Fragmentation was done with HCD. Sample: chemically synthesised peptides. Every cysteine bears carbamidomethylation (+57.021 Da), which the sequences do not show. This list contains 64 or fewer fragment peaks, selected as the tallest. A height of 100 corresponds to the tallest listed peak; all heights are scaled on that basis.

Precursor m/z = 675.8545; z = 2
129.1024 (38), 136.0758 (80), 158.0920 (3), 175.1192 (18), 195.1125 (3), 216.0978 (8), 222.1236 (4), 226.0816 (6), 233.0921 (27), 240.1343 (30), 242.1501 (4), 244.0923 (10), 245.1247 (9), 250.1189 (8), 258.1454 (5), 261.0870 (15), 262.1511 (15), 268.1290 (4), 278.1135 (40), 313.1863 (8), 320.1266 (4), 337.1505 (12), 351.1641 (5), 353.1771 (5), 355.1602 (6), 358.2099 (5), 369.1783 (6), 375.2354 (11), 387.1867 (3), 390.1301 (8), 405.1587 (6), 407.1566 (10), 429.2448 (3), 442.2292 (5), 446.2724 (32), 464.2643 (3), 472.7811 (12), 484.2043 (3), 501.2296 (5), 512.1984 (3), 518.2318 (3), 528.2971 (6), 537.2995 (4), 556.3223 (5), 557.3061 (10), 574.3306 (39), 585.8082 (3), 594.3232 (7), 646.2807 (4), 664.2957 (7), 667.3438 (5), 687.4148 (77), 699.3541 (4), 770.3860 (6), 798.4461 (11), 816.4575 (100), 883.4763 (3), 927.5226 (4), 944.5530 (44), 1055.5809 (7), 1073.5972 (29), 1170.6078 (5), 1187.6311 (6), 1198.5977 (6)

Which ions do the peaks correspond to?
y1 at 175.1192 | y2 at 262.1511 | y3 at 375.2354 | y4 at 446.2724 | y5 at 574.3306 | y6 at 687.4148 | y7 at 816.4575 | y8 at 944.5530 | y8++ at 472.7811 | y9 at 1073.5972 | y9++ at 537.2995 | y10 at 1187.6311 | y10++ at 594.3232 | b2 at 278.1135 | b3 at 407.1566 | b5 at 664.2957 | y1-NH3 at 158.0920 | y2-NH3 at 245.1247 | y3-NH3 at 358.2099 | y4-NH3 at 429.2448 | y5-H2O at 556.3223 | y5-NH3 at 557.3061 | y7-H2O at 798.4461 | y8-NH3 at 927.5226 | y8-NH3++ at 464.2643 | y9-H2O at 1055.5809 | y9-H2O++ at 528.2971 | y10-NH3 at 1170.6078 | y10-NH3++ at 585.8082 | b2-NH3 at 261.0870 | b3-NH3 at 390.1301 | b5-H2O at 646.2807 | a2 at 250.1189 | p-NH3++ at 667.3438 | internal NE-CO at 216.0978 | internal NE-H2O at 226.0816 | internal EK-H2O at 240.1343 | internal LQ at 242.1501 | internal NE at 244.0923 | internal EK at 258.1454 | internal LQA at 313.1863 | internal EKE-H2O at 369.1783 | internal EKE at 387.1867 | internal ELQA at 442.2292 | internal NEKE at 501.2296 | immonium Y at 136.0758

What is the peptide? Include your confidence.
YNEKELQALSR
Conf.: very high, 99%

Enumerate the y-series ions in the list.
y1, y2, y3, y4, y5, y6, y7, y8, y9 and y10.

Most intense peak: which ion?
The peak at m/z 816.4575 comes from y7, that is, the last 7 residues (ELQALSR), charge 1+.

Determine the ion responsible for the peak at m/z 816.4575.
The identity of the m/z 816.4575 peak is y7: the last 7 residues (ELQALSR), charge 1+.

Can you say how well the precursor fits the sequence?
Theoretical m/z 675.8542; mass error +0.4 ppm.